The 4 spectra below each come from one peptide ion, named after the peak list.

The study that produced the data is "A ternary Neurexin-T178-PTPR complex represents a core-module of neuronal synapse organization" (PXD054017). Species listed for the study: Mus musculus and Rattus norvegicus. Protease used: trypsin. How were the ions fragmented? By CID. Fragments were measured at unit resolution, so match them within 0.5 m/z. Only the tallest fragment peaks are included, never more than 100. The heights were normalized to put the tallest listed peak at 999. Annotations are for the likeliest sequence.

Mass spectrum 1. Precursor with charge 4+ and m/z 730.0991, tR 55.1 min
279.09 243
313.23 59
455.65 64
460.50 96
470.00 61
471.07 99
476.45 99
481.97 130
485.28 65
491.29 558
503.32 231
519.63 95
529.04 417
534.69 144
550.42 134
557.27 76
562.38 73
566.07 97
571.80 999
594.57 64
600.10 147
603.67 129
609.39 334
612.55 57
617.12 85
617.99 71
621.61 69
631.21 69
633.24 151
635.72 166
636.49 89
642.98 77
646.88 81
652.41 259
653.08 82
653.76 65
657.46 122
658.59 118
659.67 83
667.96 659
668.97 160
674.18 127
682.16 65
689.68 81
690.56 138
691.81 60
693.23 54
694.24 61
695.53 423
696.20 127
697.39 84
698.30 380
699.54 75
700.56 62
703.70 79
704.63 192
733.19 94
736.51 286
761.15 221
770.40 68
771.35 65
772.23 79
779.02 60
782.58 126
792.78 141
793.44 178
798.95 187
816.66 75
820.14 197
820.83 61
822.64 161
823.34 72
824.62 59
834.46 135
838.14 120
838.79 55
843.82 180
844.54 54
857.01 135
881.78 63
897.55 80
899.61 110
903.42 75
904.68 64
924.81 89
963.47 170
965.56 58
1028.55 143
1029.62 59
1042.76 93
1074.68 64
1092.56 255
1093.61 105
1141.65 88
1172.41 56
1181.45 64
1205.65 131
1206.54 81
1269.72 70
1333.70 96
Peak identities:
834.46: y7
963.47: y8 +E
1092.56: y9 +E
1205.65: y10 +I
1333.70: y11 +Q
313.23: b2 +RR
503.32: b8^2+
667.96: b11^2+ +NSQ
736.51: b12^2+ +H
491.29: b12^3+
571.80: b14^3+ +LQ
609.39: b15^3+ +I
1042.76: b17^2+ +EE
695.53: b17^3+
733.19: b18^3+ +L
529.04: b13^3+ or y13^3+
792.78: b13^2+ or y13^2+
1093.61: y9 13C
Peptide: RREDSM[+15.9949]VDNSQHLQIEELM[+15.9949]NALEK, 99%
PTMs: oxidation on M6 and oxidation on M19 | Calculated monoisotopic mass: 2916.3706 Da | Precursor neutral mass: 2916.367 Da

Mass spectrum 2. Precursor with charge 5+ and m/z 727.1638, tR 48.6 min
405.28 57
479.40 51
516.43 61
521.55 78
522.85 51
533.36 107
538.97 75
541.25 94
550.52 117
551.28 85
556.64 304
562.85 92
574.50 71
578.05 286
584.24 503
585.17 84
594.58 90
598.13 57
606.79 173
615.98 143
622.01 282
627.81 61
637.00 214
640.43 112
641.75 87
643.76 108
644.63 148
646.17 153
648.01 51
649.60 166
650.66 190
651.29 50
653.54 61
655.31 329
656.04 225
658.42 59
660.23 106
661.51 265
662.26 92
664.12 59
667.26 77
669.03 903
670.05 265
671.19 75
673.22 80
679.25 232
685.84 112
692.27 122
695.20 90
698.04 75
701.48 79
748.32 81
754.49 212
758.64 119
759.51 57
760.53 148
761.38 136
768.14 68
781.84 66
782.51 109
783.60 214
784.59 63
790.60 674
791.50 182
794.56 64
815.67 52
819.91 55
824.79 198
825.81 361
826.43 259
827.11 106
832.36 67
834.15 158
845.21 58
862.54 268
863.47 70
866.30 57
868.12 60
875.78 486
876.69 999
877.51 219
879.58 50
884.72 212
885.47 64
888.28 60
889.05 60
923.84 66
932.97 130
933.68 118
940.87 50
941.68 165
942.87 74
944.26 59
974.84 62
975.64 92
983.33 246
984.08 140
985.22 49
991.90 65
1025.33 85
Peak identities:
658.42: y5
669.03: y10^2+
790.60: y12^2+ +QD
876.69: y14^2+ +TA
932.97: y15^2+ +L
640.43: b5
826.43: b7 +EG
783.60: b14^2+
834.15: b15^2+ +T
556.64: b15^3+
884.72: b16^2+ +T
Peptide: IIRQEEGLHAGTM[+15.9949]LTTLTAQDPDRYM[+15.9949]QQNIR, 99%
PTMs: oxidation on M13 and oxidation on M26 | Calculated monoisotopic mass: 3630.7883 Da | Precursor neutral mass: 3630.783 Da

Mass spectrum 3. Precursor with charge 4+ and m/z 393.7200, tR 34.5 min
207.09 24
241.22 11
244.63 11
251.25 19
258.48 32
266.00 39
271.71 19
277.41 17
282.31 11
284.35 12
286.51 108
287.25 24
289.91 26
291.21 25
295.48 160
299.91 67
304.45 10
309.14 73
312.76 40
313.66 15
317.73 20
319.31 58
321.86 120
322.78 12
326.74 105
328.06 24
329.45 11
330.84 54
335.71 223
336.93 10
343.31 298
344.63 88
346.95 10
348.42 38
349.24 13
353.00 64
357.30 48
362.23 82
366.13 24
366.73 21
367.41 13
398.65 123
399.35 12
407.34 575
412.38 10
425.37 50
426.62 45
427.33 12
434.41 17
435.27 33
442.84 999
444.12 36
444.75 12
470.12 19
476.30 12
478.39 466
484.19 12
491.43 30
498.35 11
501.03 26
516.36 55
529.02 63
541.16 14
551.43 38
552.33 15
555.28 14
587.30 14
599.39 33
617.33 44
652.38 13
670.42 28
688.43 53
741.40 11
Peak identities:
343.31: y6^2+
407.34: y7^2+ +Q
442.84: y8^2+ +A
478.39: y9^2+ +A
529.02: y10^2+ +T
516.36: b4
617.33: b5 +T
688.43: b6 +A
344.63: b6^2+
599.39: b5-H2O
670.42: b6-H2O
Peptide: TREETAAQLAGLRR, 99%
PTMs: none | Calculated monoisotopic mass: 1570.8540 Da | Precursor neutral mass: 1570.851 Da

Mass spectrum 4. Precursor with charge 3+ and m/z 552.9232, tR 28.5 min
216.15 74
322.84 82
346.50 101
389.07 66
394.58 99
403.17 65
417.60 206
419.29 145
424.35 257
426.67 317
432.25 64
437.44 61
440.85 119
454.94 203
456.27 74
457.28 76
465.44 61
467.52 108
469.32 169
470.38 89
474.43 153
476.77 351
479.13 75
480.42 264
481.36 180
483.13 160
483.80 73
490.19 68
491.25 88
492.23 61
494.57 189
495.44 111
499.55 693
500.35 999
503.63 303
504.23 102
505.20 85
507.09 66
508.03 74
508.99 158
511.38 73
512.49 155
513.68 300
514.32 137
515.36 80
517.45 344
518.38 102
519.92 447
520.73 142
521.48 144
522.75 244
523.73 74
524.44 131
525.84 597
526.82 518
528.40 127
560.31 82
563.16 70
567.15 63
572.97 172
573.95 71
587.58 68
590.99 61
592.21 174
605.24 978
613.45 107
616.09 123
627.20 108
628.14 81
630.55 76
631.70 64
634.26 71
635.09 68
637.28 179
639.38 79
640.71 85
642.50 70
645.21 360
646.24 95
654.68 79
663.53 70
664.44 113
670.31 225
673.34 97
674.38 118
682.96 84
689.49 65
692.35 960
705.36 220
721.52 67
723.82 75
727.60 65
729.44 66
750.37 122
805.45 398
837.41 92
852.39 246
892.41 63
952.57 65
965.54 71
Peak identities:
419.29: y5
605.24: y7 +GE
692.35: y8 +S
805.45: y9 +I
403.17: y9^2+
952.57: y10 +M[+15.9949]
476.77: y10^2+
613.45: y12^2+ +C[+57.0215]I
721.52: y14^2+ +DT
216.15: b2 +SK
432.25: b4 +DT
592.21: b5 +C[+57.0215]
705.36: b6 +I
852.39: b7 +M[+15.9949]
426.67: b7^2+
965.54: b8 +I
474.43: b8-H2O^2+
682.96: b13-H2O^2+
Peptide: SKDTC[+57.0215]IM[+15.9949]ISGESGAGK, 99%
PTMs: carbamidomethylation on C5 and oxidation on M7 | Calculated monoisotopic mass: 1655.7495 Da | Precursor neutral mass: 1655.748 Da